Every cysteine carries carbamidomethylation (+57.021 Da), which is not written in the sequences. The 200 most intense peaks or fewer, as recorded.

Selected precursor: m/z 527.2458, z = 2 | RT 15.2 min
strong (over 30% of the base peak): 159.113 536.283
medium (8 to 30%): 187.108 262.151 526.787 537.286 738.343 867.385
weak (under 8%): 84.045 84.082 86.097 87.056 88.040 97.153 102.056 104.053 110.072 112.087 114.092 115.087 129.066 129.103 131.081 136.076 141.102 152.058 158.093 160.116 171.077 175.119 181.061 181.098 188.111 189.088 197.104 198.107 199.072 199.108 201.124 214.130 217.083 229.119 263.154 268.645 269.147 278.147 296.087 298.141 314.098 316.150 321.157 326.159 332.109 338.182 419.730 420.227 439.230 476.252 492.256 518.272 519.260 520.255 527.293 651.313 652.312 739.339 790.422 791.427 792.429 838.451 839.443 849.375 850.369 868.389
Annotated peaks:
mz,ion
175.119,y1
338.182,y2
439.230,y3
536.283,y4
268.645,y4 2+
651.313,y5
326.159,y5 2+
738.343,y6
867.385,y7
187.108,b2
316.150,b3
158.093,y1-NH3
321.157,y2-NH3
518.272,y4-H2O
519.260,y4-NH3
849.375,y7-H2O
298.141,b3-H2O
159.113,a2
181.098,int(PT-H2O)
189.088,int(ES-CO)
199.072,int(ES-H2O)
199.108,int(PT)
201.124,int(VE-CO)
217.083,int(ES)
229.119,int(VE)
314.098,int(ESD-H2O)
332.109,int(ESD)
84.045,E-H2O immonium
88.040,D immonium
102.056,E immonium
112.087,R-NH3 immonium
136.076,Y immonium
160.116,a2 M+1
188.111,b2 M+1
269.147,y4 2+ M+1
537.286,y4 M+1
652.312,y5 M+1
868.389,y7 M+1
Sequence: SVESDPTYR (very high, 99%)
Formula: C44H68N12O18; Error: -0.4 ppm; Intensity explained: 82%; Backbone bonds with an ion: 7 of 8; Order not fixed by the main ion series: S1-V2

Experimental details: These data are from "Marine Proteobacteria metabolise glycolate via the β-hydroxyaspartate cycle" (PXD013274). Organism of origin: Paracoccus denitrificans PD1222. The sample: strain: PD1222; material: cells; time: mid-exponential phase; extract: SDS lysate, tryptic peptides (SP3). Proteins were digested with trypsin. Instrument for these spectra: Q Exactive.